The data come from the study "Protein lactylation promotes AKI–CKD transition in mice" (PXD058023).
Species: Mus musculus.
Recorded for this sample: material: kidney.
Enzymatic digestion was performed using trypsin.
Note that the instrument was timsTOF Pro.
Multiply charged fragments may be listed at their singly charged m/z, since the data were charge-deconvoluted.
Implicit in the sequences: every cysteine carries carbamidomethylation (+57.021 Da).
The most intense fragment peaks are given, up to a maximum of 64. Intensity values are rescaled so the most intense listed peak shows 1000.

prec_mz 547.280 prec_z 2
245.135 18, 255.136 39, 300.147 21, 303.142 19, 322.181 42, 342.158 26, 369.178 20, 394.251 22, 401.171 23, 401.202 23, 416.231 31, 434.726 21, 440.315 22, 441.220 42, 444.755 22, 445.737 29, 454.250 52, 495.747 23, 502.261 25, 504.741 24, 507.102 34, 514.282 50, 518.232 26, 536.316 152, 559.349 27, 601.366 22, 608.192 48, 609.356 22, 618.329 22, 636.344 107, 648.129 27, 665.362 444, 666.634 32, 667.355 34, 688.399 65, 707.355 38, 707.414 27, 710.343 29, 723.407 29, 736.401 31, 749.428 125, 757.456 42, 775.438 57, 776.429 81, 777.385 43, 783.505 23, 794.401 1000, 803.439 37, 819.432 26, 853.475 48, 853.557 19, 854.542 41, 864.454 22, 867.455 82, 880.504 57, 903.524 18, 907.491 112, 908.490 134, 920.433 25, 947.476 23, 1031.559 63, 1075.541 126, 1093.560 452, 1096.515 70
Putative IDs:
* DAIEEK[hydroxyisobutyryl]FR - fairly confident, 90%
PTMs: hydroxyisobutyrylation on K6 | Formula: C48H76N12O17 | Calculated monoisotopic mass: 1092.5451 Da | Share of listed intensity explained: 41% | Bonds covered: 5 of 7 | From protein: Lon protease homolog, mitochondrial (Lonp1, Q8CGK3) | Protein positions: 404-411 | Species: Mus musculus | Residues the ladder does not order: D1-A2, F7-R8
Ions assigned:
245.135 18 [?], 255.136 39 [?], 300.147 21 [?], 303.142 19 [?], 322.181 42 [y2], 342.158 26 [?], 369.178 20 [?], 394.251 22 [?], 401.171 23 [?], 401.202 23 [?], 416.231 31 [?], 434.726 21 [?], 440.315 22 [?], 441.220 42 [?], 444.755 22 [?], 445.737 29 [y6-NH3(2+)], 454.250 52 [y6(2+)], 495.747 23 [?], 502.261 25 [?], 504.741 24 [?], 507.102 34 [?], 514.282 50 [?], 518.232 26 [?], 536.316 152 [y3], 559.349 27 [?], 601.366 22 [?], 608.192 48 [?], 609.356 22 [?], 618.329 22 [?], 636.344 107 [?], 648.129 27 [?], 665.362 444 [y4], 666.634 32 [?], 667.355 34 [?], 688.399 65 [?], 707.355 38 [?], 707.414 27 [?], 710.343 29 [?], 723.407 29 [?], 736.401 31 [?], 749.428 125 [?], 757.456 42 [?], 775.438 57 [?], 776.429 81 [?], 777.385 43 [y5-NH3], 783.505 23 [?], 794.401 1000 [y5], 803.439 37 [?], 819.432 26 [?], 853.475 48 [?], 853.557 19 [?], 854.542 41 [?], 864.454 22 [?], 867.455 82 [?], 880.504 57 [?], 903.524 18 [?], 907.491 112 [y6], 908.490 134 [?], 920.433 25 [?], 947.476 23 [?], 1031.559 63 [?], 1075.541 126 [?], 1093.560 452 [?], 1096.515 70 [?]